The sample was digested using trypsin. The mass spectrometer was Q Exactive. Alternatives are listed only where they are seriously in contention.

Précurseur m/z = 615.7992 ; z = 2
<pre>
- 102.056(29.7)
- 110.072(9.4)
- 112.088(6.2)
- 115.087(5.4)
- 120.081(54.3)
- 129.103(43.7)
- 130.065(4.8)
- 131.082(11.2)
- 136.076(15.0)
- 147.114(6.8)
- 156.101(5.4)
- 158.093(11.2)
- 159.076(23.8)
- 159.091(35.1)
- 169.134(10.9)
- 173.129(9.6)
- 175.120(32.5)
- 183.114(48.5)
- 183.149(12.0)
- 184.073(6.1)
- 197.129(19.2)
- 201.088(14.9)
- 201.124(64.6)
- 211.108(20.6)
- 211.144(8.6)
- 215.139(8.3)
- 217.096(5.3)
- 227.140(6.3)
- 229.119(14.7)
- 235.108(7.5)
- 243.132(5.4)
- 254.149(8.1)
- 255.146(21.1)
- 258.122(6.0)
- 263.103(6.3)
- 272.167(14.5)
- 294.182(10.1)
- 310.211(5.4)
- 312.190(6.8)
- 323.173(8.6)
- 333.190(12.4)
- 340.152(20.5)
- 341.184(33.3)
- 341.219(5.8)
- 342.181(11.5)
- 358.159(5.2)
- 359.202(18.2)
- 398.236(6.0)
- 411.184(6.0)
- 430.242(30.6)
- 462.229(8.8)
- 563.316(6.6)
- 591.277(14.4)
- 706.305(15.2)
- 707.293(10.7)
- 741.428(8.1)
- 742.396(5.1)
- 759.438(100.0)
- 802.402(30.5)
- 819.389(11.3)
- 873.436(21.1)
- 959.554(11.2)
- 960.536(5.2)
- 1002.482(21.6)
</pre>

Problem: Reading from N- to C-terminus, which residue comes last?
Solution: The residue is arginine (R).

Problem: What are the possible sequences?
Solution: EVEAWWASPR - 99%

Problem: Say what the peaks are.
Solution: 175.120 -> y1 +R, 272.167 -> y2 +P, 359.202 -> y3 +S, 430.242 -> y4 +A, 802.402 -> y6 +WW, 873.436 -> y7 +A, 1002.482 -> y8 +E, 229.119 -> b2 +EV, 358.159 -> b3 +E, 158.093 -> y1-NH3, 255.146 -> y2-NH3, 342.181 -> y3-NH3, 211.108 -> b2-H2O, 340.152 -> b3-H2O, 411.184 -> b4-H2O, 102.056 -> a1, 201.124 -> a2, 112.088 -> R-NH3 immonium, 159.091 -> W immonium

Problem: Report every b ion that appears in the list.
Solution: b2 and b3.

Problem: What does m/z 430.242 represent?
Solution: m/z 430.242 is identified as y4, representing the last 4 residues (ASPR), charge 1+.